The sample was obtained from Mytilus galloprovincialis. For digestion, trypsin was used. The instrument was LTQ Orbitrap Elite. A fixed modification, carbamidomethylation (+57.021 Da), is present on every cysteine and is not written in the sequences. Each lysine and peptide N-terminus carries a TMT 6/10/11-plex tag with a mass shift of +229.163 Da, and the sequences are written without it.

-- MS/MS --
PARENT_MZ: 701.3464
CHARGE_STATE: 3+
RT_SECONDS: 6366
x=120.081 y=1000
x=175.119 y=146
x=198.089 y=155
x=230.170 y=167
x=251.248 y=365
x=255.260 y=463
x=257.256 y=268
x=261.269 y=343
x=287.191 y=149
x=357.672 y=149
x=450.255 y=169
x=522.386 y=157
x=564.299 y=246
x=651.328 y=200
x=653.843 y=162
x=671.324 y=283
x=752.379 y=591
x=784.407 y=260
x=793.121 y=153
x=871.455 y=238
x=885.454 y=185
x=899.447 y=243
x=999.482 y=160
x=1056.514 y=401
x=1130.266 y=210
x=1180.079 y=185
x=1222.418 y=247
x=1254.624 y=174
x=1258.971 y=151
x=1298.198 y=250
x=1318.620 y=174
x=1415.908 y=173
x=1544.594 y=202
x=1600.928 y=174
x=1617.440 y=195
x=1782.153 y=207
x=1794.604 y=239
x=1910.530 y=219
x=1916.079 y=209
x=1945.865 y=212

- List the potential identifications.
  GYNSTFFGNTLQSGSHR - confident

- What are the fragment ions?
  imm(F) at 120.081, b5 at 752.379, y10 at 1056.514, y6 at 671.324, y7 at 784.407, b3 at 564.299, b6 at 899.447, a6 at 871.455, b4 at 651.328, y8 at 885.454, b10 at 1318.620, b2 at 450.255, tag ion at 230.170, b1 at 287.191, y1 at 175.119

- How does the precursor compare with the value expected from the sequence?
  Compared with the calculated m/z (701.3466), the error amounts to -0.3 ppm.

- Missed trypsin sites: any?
  The peptide contains none.